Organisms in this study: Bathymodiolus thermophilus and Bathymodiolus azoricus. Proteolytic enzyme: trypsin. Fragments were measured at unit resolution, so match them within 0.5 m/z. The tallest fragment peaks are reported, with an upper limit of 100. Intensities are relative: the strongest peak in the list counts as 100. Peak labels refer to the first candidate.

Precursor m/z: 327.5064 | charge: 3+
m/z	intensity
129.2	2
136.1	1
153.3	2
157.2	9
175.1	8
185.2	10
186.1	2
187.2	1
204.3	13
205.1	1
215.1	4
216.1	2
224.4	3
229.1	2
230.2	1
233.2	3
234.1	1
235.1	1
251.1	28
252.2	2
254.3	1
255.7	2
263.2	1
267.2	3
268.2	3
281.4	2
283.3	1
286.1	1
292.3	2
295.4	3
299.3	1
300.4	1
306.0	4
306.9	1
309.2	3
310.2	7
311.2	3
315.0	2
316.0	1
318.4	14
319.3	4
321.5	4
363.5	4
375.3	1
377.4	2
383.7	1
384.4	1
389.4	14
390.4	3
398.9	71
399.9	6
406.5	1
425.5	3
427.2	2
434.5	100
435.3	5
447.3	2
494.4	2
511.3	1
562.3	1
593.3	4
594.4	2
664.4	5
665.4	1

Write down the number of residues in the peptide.
The peptide is 9 residues long.

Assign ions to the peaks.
{"y2+": 204.3, "y4++": 224.4, "y6++": 363.5, "y7++": 398.9, "y8++": 434.5, "b2+": 185.2, "b7++": 389.4, "a2+": 157.2}

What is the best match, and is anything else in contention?
IAAYDKDGK [0.99]